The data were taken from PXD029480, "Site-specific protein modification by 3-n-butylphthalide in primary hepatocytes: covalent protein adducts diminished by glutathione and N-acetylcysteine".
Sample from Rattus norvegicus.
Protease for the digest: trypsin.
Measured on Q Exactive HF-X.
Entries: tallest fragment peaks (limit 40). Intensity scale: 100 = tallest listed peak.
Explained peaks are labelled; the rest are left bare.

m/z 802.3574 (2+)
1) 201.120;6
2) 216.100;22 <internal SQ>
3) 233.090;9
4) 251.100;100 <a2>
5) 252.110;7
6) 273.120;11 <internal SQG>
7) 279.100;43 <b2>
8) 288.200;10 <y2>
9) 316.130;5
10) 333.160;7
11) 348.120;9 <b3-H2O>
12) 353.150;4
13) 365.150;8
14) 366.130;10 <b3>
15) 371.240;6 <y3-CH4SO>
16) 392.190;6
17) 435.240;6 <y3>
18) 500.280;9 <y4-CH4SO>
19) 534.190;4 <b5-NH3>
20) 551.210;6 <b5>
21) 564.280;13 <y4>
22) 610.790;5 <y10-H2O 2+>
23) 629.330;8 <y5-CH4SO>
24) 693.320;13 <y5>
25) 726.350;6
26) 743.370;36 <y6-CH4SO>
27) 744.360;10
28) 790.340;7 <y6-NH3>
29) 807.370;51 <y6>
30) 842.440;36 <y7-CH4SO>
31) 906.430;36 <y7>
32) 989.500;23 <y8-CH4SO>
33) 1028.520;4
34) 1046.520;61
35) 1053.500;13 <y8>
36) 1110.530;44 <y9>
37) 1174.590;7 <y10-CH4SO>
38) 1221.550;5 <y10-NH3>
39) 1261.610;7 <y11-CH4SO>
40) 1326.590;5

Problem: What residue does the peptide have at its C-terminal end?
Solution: That is arginine (R).

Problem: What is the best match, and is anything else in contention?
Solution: DYSQGFVNEEM(ox)IR (0.99)

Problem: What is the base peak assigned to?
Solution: That's a2 at m/z 251.100, in other words the first 2 residues (DY), charge 1+, minus CO.

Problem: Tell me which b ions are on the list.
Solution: b2, b3 and b5.

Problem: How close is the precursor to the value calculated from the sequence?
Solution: Using the theoretical m/z of 802.3565, one obtains an error of +1.1 ppm.